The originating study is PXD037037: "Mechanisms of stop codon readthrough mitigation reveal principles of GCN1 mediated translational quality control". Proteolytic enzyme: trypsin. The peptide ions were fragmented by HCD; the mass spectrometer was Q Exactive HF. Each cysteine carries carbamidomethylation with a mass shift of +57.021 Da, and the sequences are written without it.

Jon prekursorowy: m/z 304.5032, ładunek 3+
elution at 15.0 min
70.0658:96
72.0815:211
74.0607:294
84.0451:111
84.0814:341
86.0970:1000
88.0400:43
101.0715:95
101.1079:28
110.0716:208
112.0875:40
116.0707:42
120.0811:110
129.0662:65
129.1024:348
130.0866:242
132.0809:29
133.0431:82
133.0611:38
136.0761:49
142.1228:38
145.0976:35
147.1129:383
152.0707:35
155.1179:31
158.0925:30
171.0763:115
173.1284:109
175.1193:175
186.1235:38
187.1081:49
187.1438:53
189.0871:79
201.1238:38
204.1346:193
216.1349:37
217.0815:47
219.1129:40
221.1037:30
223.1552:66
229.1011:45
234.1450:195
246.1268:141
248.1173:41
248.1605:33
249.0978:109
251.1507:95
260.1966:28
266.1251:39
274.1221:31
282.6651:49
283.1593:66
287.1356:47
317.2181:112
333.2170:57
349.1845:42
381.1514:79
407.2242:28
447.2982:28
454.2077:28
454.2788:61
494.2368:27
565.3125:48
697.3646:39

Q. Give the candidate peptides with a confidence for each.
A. LTDQHLGK (firm)

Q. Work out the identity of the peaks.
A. 86.0970: imm. L/I, 147.1129: y1, 129.1024: y1-H2O, 84.0814: imm. K-NH3, 74.0607: y1 2+, 130.0866: y1-NH3, 110.0716: imm. H, 204.1346: y2, 317.2181: y3, 84.0451: imm. Q-NH3, 101.0715: imm. Q, 251.1507: int HL, 381.1514: int DQH, 189.0871: int TD-CO, 223.1552: int HL-CO, 283.1593: y5-NH3 2+, 454.2788: y4, 187.1438: a2, 187.1081: y2-NH3, 565.3125: y5-NH3, 217.0815: int TD, 88.0400: imm. D, 349.1845: y6 2+, 697.3646: y6, 266.1251: int QH, 186.1235: y2-H2O, 101.1079: imm. K, 494.2368: int DQHL

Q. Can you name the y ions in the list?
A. y1, y2, y3, y4 and y6.

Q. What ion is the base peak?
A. It is imm. L/I at m/z 86.0970: the immonium ion of leucine or isoleucine.